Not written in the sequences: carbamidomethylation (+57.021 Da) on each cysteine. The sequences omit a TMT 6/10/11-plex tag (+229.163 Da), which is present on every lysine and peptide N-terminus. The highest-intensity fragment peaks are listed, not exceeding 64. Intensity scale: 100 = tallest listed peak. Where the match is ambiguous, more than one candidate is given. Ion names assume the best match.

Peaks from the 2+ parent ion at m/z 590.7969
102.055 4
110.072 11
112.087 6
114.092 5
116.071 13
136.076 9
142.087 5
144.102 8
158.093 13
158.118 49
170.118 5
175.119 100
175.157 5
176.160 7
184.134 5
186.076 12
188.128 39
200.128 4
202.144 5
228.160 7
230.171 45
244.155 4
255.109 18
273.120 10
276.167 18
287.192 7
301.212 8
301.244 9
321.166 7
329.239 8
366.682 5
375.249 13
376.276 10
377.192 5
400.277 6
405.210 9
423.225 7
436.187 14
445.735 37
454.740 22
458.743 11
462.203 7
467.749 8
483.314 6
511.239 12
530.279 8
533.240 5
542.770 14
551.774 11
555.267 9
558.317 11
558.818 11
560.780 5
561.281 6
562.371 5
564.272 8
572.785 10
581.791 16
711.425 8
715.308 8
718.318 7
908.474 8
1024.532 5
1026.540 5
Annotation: 112.087 = immonium R-NH3 | 158.093 = y1-NH3 | 175.119 = y1 | 230.171 = tag ion | 273.120 = y2-NH3 | 287.192 = b1 | 581.791 = precursor-H2O++
Assignment: GAPEGVIDR with a calcium ion in place of two protons (+37.947 Da); the site is not settled (0.25) or something else (0.75)
Measured neutral mass: 1179.579 Da

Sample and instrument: Biological source: Mus musculus. Conditions of this sample: strain: C57BL/6 background; material: tibialis anterior muscle; health: mixed: healthy and Duchenne muscular dystrophy models; multiplexed genotypes: wild type, mdx, mdx52 (3 mice each); fraction: IEF fraction 45. Enzyme used for proteolysis: trypsin. Instrument and fragmentation method: Q Exactive, HCD.